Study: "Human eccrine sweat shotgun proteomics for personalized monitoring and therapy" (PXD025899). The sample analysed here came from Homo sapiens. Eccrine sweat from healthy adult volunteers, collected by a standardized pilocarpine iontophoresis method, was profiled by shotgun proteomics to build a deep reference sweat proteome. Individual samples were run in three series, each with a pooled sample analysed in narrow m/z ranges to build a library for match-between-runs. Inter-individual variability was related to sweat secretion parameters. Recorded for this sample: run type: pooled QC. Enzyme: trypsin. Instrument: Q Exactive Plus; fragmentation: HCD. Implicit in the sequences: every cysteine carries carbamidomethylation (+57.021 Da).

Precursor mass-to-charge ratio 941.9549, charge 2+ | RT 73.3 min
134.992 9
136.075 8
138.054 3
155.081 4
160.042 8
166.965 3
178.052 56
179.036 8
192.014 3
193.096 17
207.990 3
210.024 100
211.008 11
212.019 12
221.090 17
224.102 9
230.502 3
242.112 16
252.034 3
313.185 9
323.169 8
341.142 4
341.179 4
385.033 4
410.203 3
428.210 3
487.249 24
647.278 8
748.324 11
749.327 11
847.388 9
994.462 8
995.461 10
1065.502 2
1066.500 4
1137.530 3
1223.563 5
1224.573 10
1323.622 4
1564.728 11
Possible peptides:
#1 GYVPGSVSAAFVTCPNEK 0.90
Modifications: only the fixed ones
Monoisotopic mass: 1881.8931 Da
Mass error: +1.1 ppm
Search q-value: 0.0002
Protein match: Protein CutA (CUTA, O60888)
Protein positions: 62-79
Precursor neutral mass: 1881.895 Da
Peptide ends: one end was not made by the enzyme
Order not shown by the fragments: G1-Y2, V3-V7, S8-A9, P15-K18
Peak identities: 136.075 is imm Y | 193.096 is a2 | 221.090 is b2 | 224.102 is int PGS-H2O | 242.112 is int PGS | 341.142 is int PNE | 341.179 is int VPGS | 428.210 is int PGSVS | 487.249 is y4 | 647.278 is y5 | 748.324 is y6 | 847.388 is y7 | 994.462 is y8 | 1065.502 is y9 | 1223.563 is y11